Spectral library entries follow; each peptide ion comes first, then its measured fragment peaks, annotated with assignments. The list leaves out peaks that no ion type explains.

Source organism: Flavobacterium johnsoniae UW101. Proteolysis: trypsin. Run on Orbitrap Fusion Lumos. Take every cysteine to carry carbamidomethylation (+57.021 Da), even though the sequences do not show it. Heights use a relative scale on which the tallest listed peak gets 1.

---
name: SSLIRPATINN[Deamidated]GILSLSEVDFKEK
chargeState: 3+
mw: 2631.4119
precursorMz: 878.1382
mz_values: [1225.644,1168.624,981.482,1181.597,1053.598,1310.734,826.474,551.316,666.341,911.561,939.557,1294.683,404.248,557.338,1094.566,1197.648,1338.728,765.408,270.143,894.451,276.169,258.143,201.122,808.463,276.153,173.127,217.081,798.477,725.426,1163.587,1208.625,287.097,431.175,288.153,613.326,1025.607,405.212,175.070,520.237,1451.816,386.238,527.303,286.138,669.864,183.111,1423.817,215.138,316.148,697.430,330.164,169.097,189.086]
intensity_values: [1.000,0.470,0.438,0.432,0.312,0.281,0.273,0.250,0.232,0.228,0.224,0.223,0.214,0.212,0.197,0.192,0.191,0.173,0.173,0.162,0.146,0.144,0.123,0.119,0.098,0.096,0.088,0.086,0.086,0.075,0.071,0.070,0.069,0.065,0.059,0.055,0.052,0.044,0.041,0.040,0.039,0.037,0.037,0.036,0.036,0.035,0.030,0.030,0.027,0.026,0.026,0.025]
ion: ["b12","b11","y8","y10","b10","a13","b8","y4","y5","a9","b9","y11","y3","b5","y9","a12","b13","y6","b3-H2O","y7","int(FK)","y2-H2O","int(SL)","b8-H2O","y2","int(SL-CO)","int(SE)","a8","b7","y10-H2O","b12-NH3","int(NN[Deamidated]G)","int(SEVD)","b3","b12^2+","a10","int(FKE)","b2","int(DFKE)","b14","y3-H2O","b10^2+","int(N[Deamidated]GI)","b13^2+","int(SL-H2O)","a14","int(TI)","int(SEV)","a7","int(LSE)","int(PA)","int(SE-CO)"]
Conf.: 0.99

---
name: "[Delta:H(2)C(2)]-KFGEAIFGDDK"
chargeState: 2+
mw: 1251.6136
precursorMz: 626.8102
mz_values: [262.138,581.254,155.117,951.437,147.112,129.101,434.186,618.299,127.122,542.259,1098.505,120.080,672.368,559.285,655.343,130.085,258.107,765.375,405.175,302.185,377.165,435.149,644.373,488.249,694.337,471.222,991.484,334.138,244.128,205.096,320.123,531.290,187.070,563.243,974.456,285.158,245.112,819.433,617.804,274.189,1106.512,371.190,802.417,416.176,284.174,496.240,460.254,1089.482]
intensity_values: [1.000,0.723,0.721,0.591,0.541,0.526,0.521,0.511,0.439,0.381,0.378,0.355,0.329,0.314,0.276,0.270,0.255,0.236,0.201,0.183,0.182,0.181,0.165,0.155,0.155,0.144,0.141,0.129,0.128,0.117,0.114,0.113,0.110,0.109,0.104,0.097,0.084,0.076,0.068,0.065,0.059,0.057,0.055,0.051,0.049,0.048,0.047,0.046]
ion: ["y2","y5","b1","y9","y1","y1-H2O","y4","precursor-NH3^2+","a1","b5-NH3","y10","Imm-F","b6","b5","b6-NH3","y1-NH3","int(GEA)","y7","int(FGEA)","b2","y3","int(FGDD)","a6","b4","y6","b4-NH3","b9","int(FGE)","y2-H2O","int(FG)","int(FGD)","a5","int(GE)","y5-H2O","b9-NH3","b2-NH3","y2-NH3","b7","precursor-H2O^2+","a2","b10","int(GEAI)","b7-NH3","y4-H2O","b2-H2O","b9^2+","a4","b10-NH3"]
Conf.: 0.90